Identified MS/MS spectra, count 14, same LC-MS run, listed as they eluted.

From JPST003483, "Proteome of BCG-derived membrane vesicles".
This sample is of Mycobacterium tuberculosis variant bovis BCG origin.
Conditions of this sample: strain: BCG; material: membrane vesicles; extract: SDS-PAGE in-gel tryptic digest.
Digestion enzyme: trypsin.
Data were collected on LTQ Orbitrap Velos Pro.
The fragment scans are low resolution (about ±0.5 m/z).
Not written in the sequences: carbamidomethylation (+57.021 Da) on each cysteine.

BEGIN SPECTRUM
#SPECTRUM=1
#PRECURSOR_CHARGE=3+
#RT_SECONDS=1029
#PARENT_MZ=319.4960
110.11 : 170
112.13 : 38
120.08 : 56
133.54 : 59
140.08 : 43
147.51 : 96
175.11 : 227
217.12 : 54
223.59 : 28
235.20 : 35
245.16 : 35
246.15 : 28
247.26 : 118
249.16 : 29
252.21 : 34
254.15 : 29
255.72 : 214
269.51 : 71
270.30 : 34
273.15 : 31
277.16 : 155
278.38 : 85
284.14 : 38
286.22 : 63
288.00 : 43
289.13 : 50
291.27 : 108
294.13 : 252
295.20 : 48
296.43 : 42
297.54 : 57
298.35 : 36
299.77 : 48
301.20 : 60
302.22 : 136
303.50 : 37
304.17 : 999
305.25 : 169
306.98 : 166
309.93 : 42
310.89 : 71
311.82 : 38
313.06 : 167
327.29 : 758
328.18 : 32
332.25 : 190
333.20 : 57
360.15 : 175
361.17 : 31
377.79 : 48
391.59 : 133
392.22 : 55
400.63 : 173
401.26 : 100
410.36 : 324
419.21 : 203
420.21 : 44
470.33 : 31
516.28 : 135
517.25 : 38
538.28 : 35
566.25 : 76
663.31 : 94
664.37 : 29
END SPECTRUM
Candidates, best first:
- HRPFDER | 99%
Formula: C41H61N15O12
Error: +3.9 ppm
Order not shown by the fragments: none
Peak assignments: 110.11 imm H | 120.08 imm F | 147.51 b2^2 | 175.11 y1 | 277.16 b2-NH3 | 294.13 b2 | 304.17 y2 | 327.29 b5^2 | 332.25 y5^2 | 391.59 b6^2 | 401.26 y6-H2O^2 or y3-H2O | 410.36 y6^2 | 419.21 y3 | 420.21 y3 13C | 538.28 b4 | 566.25 y4 | 663.31 y5 | 664.37 y5 13C

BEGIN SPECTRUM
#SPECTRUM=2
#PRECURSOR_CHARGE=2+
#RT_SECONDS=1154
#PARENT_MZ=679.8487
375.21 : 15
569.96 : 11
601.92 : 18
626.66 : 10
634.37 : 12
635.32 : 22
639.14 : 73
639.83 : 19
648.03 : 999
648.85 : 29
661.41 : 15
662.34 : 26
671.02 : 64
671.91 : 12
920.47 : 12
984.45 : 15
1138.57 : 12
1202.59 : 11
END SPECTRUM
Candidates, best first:
- RPPAGM[+15.9949]SAAELSR | 90%
Formula: C55H95N19O19S
Error: +4.1 ppm
Order not shown by the fragments: R1-E10, L11-R13
Peak assignments: 375.21 y3 | 671.02 prec-H2O^2 | 984.45 b10

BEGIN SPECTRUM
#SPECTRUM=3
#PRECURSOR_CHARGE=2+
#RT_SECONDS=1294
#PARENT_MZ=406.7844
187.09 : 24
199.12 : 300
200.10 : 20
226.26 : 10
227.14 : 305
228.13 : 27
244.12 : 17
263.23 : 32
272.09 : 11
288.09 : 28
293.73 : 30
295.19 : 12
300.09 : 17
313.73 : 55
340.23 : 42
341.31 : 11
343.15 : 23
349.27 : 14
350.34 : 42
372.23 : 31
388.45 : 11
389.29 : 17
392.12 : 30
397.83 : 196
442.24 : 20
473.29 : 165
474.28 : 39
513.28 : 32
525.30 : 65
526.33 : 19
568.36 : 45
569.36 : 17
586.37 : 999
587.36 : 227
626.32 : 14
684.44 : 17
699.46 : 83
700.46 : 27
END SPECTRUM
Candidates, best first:
- ILLTKPK | 99%
Formula: C39H73N9O9
Error: +1.4 ppm
Order not shown by the fragments: P6-K7
Peak assignments: 199.12 a2 | 227.14 b2 | 244.12 y2 | 293.73 y5^2 | 340.23 b3 | 350.34 y6^2 | 372.23 y3 | 397.83 prec-H2O^2 | 473.29 y4 | 474.28 y4 13C | 568.36 y5-H2O | 586.37 y5 | 587.36 y5 13C | 699.46 y6 | 700.46 y6 13C

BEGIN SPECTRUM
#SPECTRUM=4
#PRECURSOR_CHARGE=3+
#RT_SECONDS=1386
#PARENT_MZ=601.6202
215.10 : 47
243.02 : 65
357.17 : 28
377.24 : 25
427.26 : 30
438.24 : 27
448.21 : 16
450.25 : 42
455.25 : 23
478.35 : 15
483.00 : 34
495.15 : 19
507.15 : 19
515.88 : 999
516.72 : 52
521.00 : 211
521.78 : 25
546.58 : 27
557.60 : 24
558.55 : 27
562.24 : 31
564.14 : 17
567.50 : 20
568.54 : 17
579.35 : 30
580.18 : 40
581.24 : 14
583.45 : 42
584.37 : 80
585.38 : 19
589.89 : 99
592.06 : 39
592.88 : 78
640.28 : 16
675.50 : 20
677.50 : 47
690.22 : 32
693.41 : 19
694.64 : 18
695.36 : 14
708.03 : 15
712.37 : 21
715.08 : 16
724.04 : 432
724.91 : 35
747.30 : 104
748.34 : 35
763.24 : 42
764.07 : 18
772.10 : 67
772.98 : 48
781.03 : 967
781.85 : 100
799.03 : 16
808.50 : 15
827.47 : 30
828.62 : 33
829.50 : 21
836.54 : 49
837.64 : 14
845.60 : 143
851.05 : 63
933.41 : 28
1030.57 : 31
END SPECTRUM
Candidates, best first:
- LENPEQHKDFDTAMK | 99%
Formula: C77H119N21O27S
Error: +4.6 ppm
Order not shown by the fragments: P4-E5, Q6-K8, F10-D11, T12-K15
Peak assignments: 215.10 a2 | 243.02 b2 | 357.17 b3 | 450.25 y4 | 521.00 y13^3 | 583.45 b5 | 677.50 b11^2 | 712.37 y6 | 724.04 y12^2 | 781.03 y13^2 | 827.47 y7 | 845.60 y14^2

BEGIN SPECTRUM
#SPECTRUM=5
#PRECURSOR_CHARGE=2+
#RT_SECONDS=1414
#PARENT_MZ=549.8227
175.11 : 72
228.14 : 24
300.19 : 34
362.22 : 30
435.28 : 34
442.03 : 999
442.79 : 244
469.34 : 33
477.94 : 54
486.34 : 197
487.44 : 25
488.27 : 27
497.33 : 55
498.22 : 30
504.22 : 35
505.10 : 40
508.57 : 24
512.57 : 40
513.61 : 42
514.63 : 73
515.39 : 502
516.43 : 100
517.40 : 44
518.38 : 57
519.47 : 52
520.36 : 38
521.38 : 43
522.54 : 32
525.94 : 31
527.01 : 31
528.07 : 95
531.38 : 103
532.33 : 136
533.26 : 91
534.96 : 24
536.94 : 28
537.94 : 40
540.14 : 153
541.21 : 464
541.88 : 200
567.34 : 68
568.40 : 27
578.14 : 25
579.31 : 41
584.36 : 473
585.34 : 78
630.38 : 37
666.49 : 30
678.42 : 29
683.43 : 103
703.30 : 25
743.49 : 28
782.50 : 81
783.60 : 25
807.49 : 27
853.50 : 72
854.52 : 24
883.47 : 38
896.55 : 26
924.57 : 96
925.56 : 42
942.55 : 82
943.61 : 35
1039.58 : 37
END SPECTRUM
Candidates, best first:
- RGAAIDVVAAR | 99%
Formula: C46H83N17O14
Error: +0.3 ppm
Order not shown by the fragments: G2-A4
Peak assignments: 175.11 y1 | 228.14 y2-H2O | 300.19 y3-NH3 | 469.34 b5 | 497.33 y5-H2O | 515.39 y5 | 516.43 y5 13C | 541.21 prec-H2O^2 | 567.34 b6-NH3 | 568.40 b6-NH3 13C | 584.36 b6 | 585.34 b6 13C | 630.38 y6 | 666.49 b7-NH3 | 683.43 b7 | 743.49 y7 | 782.50 b8 | 783.60 b8 13C | 853.50 b9 | 854.52 b9 13C | 896.55 a10 | 924.57 b10 | 942.55 y10 | 943.61 y10 13C

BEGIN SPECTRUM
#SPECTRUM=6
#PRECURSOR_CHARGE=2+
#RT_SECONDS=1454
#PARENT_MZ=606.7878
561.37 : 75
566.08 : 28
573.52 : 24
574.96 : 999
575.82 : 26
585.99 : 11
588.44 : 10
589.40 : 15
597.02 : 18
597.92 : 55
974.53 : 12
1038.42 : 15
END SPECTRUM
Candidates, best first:
- M[+15.9949]SFEELRER | 90%
Formula: C50H81N15O18S
Error: +0.5 ppm
Order not shown by the fragments: M1-E5, L6-E8
Peak assignments: 573.52 y4 | 597.92 prec-H2O^2 | 1038.42 b8

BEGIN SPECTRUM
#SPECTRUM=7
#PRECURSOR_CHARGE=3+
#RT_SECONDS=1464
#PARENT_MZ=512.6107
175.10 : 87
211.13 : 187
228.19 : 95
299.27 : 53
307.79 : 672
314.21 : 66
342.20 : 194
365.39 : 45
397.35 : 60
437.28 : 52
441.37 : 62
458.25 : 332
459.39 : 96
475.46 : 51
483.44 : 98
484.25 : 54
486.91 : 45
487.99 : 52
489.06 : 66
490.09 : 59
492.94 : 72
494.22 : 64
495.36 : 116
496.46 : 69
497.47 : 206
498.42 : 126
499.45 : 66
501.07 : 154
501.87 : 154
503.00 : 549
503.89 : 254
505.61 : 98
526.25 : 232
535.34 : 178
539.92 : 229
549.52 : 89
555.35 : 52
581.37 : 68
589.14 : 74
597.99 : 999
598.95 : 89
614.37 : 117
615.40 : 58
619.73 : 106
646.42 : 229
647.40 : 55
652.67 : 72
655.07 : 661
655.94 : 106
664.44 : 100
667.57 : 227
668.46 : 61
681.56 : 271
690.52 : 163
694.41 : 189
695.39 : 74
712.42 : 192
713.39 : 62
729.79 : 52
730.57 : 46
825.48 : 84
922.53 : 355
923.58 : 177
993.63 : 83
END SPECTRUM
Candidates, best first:
- ARNPSPALDRPWR | 99%
Formula: C67H106N24O18
Error: -0.9 ppm
Order not shown by the fragments: A1-R2, P6-A7, P11-W12
Peak assignments: 175.10 y1 | 211.13 b2-NH3 | 228.19 b2 | 307.79 y4^2 | 314.21 a3 | 342.20 b3 | 365.39 y5^2 | 458.25 y3 | 459.39 y3 13C | 526.25 b5 | 539.92 b10^2 | 549.52 y9^2 | 597.99 y10^2 | 614.37 y4 | 615.40 y4 13C | 655.07 y11^2 | 681.56 b12^2 | 694.41 b7 | 695.39 b7 13C | 712.42 y5-NH3 | 713.39 y5-NH3 13C | 825.48 y6-NH3 | 922.53 b9 | 923.58 b9 13C

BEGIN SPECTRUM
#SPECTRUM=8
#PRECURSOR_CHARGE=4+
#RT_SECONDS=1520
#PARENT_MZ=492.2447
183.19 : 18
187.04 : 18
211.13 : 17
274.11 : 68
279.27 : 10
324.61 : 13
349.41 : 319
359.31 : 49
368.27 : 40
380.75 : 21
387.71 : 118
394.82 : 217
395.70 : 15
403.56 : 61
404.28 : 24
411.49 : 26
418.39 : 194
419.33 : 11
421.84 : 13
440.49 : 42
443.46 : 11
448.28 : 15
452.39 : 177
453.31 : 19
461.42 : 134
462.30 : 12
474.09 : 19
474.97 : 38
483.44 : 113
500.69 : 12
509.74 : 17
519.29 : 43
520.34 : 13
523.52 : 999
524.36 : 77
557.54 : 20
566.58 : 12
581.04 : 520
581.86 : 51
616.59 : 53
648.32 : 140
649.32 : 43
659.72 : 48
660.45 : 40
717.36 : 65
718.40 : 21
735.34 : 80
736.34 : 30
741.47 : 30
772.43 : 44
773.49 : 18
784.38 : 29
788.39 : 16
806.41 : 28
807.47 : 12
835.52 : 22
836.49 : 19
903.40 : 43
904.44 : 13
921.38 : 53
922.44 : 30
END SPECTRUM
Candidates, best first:
- HFYAESADPLPAGAHQVR | 99%
Formula: C88H128N26O26
Error: +0.2 ppm
Order not shown by the fragments: H1-A4, P11-Q16, V17-R18
Peak assignments: 274.11 y2 | 349.41 y10^3 | 368.27 b6^2 | 387.71 y11^3 | 394.82 b7-H2O^2 | 418.39 y8^2 | 452.39 b8-H2O^2 | 461.42 b8^2 | 474.97 y9^2 | 483.44 y14^3 | 519.29 b4 | 520.34 b4 13C | 523.52 y10^2 | 581.04 y11^2 | 616.59 y12^2 | 648.32 b5 | 649.32 b5 13C | 717.36 b6-H2O | 718.40 b6-H2O 13C | 735.34 b6 | 736.34 b6 13C | 806.41 b7 | 807.47 b7 13C | 835.52 y8 | 903.40 b8-H2O | 904.44 b8-H2O 13C | 921.38 b8 | 922.44 b8 13C

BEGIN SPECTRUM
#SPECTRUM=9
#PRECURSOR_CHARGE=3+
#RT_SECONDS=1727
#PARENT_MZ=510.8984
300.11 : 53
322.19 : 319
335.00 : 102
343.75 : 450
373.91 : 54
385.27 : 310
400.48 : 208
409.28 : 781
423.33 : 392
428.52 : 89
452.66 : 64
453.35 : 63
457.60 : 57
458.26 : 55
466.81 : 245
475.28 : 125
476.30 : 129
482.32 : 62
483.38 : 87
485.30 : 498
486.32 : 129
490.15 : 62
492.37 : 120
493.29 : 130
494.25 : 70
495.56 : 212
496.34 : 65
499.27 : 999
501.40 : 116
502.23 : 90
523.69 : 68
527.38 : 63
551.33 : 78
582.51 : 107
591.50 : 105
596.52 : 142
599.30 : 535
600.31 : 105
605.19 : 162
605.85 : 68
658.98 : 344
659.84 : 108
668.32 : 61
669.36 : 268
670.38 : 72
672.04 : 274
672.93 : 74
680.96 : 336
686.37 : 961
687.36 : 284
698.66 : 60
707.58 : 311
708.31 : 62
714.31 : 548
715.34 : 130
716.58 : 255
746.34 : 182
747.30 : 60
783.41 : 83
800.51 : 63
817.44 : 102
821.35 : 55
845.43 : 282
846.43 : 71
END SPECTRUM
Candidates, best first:
- VADHAGYMSNYFR | 99%
Formula: C68H95N19O20S
Error: +0.8 ppm
Order not shown by the fragments: D3-G6, F12-R13
Peak assignments: 322.19 y2 | 343.75 y5^2 | 409.28 y6^2 | 423.33 b8^2 or b4 | 466.81 b9^2 | 476.30 b5-H2O | 485.30 y3 | 486.32 y3 13C | 523.69 b10^2 | 551.33 b6 | 596.52 b11-H2O^2 | 599.30 y4 | 600.31 y4 13C | 605.19 b11^2 | 668.32 y5-H2O | 669.36 y5-NH3 | 670.38 y5-NH3 13C | 680.96 y11^2 | 686.37 y5 | 687.36 y5 13C | 714.31 b7 | 715.34 b7 13C | 716.58 y12^2 | 817.44 y6 | 845.43 b8 | 846.43 b8 13C

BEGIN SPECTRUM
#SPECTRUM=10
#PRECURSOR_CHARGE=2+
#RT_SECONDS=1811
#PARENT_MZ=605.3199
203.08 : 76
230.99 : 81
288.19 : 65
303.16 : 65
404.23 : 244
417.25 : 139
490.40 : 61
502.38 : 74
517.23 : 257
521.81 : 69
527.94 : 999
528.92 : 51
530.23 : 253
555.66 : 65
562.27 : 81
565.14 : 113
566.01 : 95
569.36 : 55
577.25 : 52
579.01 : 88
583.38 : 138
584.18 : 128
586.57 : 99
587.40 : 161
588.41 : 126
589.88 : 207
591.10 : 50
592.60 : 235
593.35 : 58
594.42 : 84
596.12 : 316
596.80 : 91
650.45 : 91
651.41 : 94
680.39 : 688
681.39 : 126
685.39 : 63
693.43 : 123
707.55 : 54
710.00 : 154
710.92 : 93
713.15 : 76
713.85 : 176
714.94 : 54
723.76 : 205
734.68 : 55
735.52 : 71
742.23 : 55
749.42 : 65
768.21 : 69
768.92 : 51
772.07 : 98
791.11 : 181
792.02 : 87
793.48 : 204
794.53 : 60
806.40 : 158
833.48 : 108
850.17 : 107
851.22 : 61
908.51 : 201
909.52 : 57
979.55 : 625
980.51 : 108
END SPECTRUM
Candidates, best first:
- VMADIYLTQR | 99%
Formula: C53H88N14O16S
Error: +2.4 ppm
Order not shown by the fragments: V1-M2, Q9-R10
Peak assignments: 203.08 a2 | 230.99 b2 | 303.16 y2 | 404.23 y3 | 417.25 b4 | 490.40 y8^2 | 502.38 a5 | 517.23 y4 | 530.23 b5 | 596.12 prec-H2O^2 | 680.39 y5 | 681.39 y5 13C | 693.43 b6 | 793.48 y6 | 794.53 y6 13C | 806.40 b7 | 908.51 y7 | 909.52 y7 13C | 979.55 y8 | 980.51 y8 13C

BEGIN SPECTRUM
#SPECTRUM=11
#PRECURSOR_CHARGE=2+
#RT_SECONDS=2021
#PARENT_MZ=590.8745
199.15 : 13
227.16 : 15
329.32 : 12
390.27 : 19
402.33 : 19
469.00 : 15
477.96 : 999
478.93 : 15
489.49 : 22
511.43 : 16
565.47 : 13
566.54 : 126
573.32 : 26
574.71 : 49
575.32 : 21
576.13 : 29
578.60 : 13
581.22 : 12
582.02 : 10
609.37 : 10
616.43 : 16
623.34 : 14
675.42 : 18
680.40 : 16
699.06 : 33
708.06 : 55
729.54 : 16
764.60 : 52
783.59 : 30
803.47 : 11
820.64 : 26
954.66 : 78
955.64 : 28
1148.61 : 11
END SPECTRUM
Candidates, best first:
- LIPQLTIGAVR | 90%
Formula: C54H97N15O14
Error: +0.4 ppm
Order not shown by the fragments: P3-L5, T6-I7, G8-R11
Peak assignments: 402.33 y4 | 477.96 y9^2 | 565.47 b5 | 954.66 y9 | 955.64 y9 13C

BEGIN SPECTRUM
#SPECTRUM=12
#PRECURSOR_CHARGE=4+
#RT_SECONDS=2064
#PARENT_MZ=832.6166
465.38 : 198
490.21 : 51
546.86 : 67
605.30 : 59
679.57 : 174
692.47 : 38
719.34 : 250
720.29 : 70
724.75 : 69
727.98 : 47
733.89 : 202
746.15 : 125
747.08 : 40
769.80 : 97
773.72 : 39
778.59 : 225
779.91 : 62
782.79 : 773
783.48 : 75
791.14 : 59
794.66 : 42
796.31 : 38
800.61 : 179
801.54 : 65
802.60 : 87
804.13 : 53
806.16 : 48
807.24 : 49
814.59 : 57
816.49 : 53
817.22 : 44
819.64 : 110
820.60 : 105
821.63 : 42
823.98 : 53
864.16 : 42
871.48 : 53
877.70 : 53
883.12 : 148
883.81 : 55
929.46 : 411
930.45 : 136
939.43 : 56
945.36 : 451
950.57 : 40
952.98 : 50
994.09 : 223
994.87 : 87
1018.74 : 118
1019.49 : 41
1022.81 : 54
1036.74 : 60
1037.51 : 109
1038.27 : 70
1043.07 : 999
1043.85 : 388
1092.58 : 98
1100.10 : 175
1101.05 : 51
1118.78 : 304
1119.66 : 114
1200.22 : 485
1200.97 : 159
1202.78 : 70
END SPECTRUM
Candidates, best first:
- SIFM[+15.9949]WTAAPHAEYDHDFAEYPLNDNNSR | 98%
Formula: C148H203N39O48S
Error: +0.3 ppm
Order not shown by the fragments: S1-I2, F3-W5, T6-A8, H10-F17, A18-E19, P21-L22, N25-R28
Peak assignments: 465.38 y8^2 | 490.21 y4 | 605.30 y5 | 719.34 y6 | 720.29 y6 13C | 746.15 b19^3 | 769.80 y19^3 | 800.61 b20^3 | 883.12 y23^3 | 929.46 y8 | 930.45 y8 13C | 945.36 y24^3 or b16^2 | 1018.74 b17^2 | 1043.07 y26^3 | 1092.58 y9 | 1118.78 b19^2 | 1200.22 b20^2 | 1202.78 y20^2

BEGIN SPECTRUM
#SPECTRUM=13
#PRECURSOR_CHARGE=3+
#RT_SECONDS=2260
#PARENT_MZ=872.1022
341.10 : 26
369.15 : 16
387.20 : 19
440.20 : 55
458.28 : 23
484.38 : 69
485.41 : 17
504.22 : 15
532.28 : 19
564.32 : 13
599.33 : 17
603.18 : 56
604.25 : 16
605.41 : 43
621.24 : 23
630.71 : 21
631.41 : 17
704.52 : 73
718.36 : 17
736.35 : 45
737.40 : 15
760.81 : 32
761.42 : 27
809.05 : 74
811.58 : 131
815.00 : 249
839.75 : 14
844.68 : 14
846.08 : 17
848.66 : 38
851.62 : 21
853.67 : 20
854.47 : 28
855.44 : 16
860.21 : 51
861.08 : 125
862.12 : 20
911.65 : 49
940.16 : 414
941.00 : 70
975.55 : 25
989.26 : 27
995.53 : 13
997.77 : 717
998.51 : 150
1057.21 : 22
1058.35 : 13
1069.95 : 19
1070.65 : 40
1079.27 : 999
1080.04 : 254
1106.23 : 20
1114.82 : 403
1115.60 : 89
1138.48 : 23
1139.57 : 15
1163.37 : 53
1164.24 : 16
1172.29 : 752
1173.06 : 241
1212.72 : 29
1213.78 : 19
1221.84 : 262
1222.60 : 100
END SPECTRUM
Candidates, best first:
- ATVDAYDGTVTLFQFDRDDPVLR | 99%
Formula: C116H176N30O39
Error: +5.2 ppm
Order not shown by the fragments: A1-T2, D4-A5, F13-D19, P20-R23
Peak assignments: 440.20 b5-H2O | 458.28 b5 | 484.38 y4 | 485.41 y4 13C | 603.18 b6-H2O | 604.25 b6-H2O 13C | 621.24 b6 | 704.52 y11^2 | 736.35 b7 | 737.40 b7 13C | 760.81 y12^2 | 811.58 y13^2 | 815.00 y21^3 | 861.08 y14^2 | 911.65 y15^2 | 940.16 y16^2 | 975.55 b10-H2O | 997.77 y17^2 | 1079.27 y18^2 | 1114.82 y19^2 or b20^2 | 1172.29 y20^2 | 1221.84 y21^2

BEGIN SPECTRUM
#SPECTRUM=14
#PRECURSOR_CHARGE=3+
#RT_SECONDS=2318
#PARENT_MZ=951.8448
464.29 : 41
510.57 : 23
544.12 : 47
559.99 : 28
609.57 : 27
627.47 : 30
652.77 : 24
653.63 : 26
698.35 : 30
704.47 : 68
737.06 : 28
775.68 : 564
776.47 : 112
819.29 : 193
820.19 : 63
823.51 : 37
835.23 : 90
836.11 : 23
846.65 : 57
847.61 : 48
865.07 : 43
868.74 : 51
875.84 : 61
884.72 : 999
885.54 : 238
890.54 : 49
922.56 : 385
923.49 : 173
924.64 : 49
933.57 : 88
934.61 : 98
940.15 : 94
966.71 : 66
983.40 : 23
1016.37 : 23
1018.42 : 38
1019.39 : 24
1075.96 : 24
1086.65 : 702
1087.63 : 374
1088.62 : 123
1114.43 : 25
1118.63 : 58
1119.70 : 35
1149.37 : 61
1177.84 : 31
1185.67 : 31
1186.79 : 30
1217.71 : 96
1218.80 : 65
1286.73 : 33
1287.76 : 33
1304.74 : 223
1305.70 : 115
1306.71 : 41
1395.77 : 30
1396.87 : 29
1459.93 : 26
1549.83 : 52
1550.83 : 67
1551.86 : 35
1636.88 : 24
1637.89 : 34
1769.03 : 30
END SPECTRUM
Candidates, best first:
- DRPEEPVVPVVSPGPLVPVADFGPLDR | 99%
Formula: C130H205N33O39
Error: +1.9 ppm
Order not shown by the fragments: D1-E5, P6-V7, P9-V10, P13-G14, P15-L16, P18-V19, A20-D21, P24-R27
Peak assignments: 559.99 b10^2 | 609.57 b11^2 | 627.47 b5 | 698.35 y13^2 | 704.47 y6 | 775.68 y15^2 | 819.29 y16^2 | 823.51 b7 | 835.23 b16^2 | 868.74 y17^2 | 884.72 b17^2 | 890.54 y8 | 922.56 b8 | 923.49 b8 13C | 966.71 y19^2 | 1016.37 y20^2 | 1086.65 y10 | 1087.63 y10 13C | 1114.43 y22^2 | 1118.63 b10 | 1119.70 b10 13C | 1149.37 b22^2 | 1177.84 b23^2 | 1185.67 y11 | 1186.79 y11 13C | 1217.71 b11 | 1218.80 b11 13C | 1286.73 b12-H2O | 1287.76 b12-NH3 | 1304.74 b12 | 1305.70 b12 13C | 1395.77 y13 | 1396.87 y13 13C | 1549.83 y15 | 1636.88 y16